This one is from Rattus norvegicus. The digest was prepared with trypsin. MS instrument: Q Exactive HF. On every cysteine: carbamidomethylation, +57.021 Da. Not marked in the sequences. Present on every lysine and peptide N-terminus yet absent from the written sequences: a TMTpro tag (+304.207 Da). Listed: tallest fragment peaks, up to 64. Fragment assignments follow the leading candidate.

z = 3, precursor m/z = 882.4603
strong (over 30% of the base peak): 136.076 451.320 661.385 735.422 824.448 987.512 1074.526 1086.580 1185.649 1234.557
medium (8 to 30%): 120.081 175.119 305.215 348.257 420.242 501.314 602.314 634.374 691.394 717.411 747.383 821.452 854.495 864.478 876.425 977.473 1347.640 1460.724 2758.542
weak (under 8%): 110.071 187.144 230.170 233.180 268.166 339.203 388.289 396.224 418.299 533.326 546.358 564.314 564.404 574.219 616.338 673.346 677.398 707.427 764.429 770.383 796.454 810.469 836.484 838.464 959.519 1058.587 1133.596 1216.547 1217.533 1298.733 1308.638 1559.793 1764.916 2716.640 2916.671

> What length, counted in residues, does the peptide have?
It has 19 residues.

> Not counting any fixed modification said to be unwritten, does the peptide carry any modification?
None to report.

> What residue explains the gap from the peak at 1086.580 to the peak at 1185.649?
The gap equals 99.069 and corresponds to valine (V), which has a residue mass of 99.068.

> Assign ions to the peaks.
y1 175.119 | y4 501.314 | y5 616.338 | y6 747.383 | y7 876.425 | y8 977.473 | y9 1074.526 | y10 1234.557 | y11 1347.640 | y12 1460.724 | y13 1559.793 | b1 418.299 | b2 546.358 | b3 661.385 | b4 824.448 | b5 987.512 | b6 1086.580 | b7 1185.649 | b8 1298.733 | y10-H2O 1216.547 | y10-NH3 1217.533 | a4 796.454 | a5 959.519 | a6 1058.587 | int(PTEMD) 574.219 | imm. Y 136.076 | tag ion 305.215

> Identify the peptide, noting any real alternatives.
LQDYYVVILCPTEMDVQVR - 99%

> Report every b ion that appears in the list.
b1, b2, b3, b4, b5, b6, b7 and b8.

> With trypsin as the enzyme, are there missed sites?
None were missed.

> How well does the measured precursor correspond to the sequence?
The m/z should be 882.4595 in theory, so the error is +1.0 ppm.